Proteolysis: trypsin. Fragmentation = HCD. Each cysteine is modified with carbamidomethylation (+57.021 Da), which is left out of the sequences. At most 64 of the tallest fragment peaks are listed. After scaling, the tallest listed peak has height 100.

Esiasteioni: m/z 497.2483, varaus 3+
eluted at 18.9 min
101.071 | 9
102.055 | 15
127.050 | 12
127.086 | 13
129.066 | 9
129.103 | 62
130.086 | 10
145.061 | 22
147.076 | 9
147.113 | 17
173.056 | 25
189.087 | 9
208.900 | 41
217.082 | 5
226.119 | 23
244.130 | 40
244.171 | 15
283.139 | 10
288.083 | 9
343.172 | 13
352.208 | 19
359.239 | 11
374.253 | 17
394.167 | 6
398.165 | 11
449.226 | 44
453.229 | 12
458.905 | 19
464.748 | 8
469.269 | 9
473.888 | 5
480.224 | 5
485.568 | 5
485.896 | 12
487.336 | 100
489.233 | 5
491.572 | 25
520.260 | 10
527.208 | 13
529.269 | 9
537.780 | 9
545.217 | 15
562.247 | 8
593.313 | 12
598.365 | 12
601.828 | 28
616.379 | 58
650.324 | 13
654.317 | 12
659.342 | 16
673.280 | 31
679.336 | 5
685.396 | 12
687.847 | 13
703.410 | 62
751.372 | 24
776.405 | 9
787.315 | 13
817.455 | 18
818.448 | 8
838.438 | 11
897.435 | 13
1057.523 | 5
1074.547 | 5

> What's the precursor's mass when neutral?
1488.723 Da, obtained as 3 × (m/z − 1.00728).

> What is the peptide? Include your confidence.
DGDKEQNSELRAK (prob. 99%)

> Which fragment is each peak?
m/z 147.113: y1
m/z 374.253: y3
m/z 487.336: y4
m/z 244.171: y4²⁺
m/z 616.379: y5
m/z 703.410: y6
m/z 352.208: y6²⁺
m/z 817.455: y7
m/z 1074.547: y9
m/z 537.780: y9²⁺
m/z 601.828: y10²⁺
m/z 659.342: y11²⁺
m/z 687.847: y12²⁺
m/z 458.905: y12³⁺
m/z 173.056: b2
m/z 288.083: b3
m/z 545.217: b5
m/z 673.280: b6
m/z 787.315: b7
m/z 394.167: b7²⁺
m/z 129.103: y1-H2O
m/z 130.086: y1-NH3
m/z 598.365: y5-H2O
m/z 685.396: y6-H2O
m/z 464.748: y8-NH3²⁺
m/z 1057.523: y9-NH3
m/z 529.269: y9-NH3²⁺
m/z 593.313: y10-NH3²⁺
m/z 679.336: y12-NH3²⁺
m/z 398.165: b4-H2O
m/z 527.208: b5-H2O
m/z 145.061: a2
m/z 491.572: precursor-NH3³⁺
m/z 189.087: internal-SE-CO
m/z 217.082: internal-SE
m/z 244.130: internal-DK
m/z 101.071: imm. Q
m/z 102.055: imm. E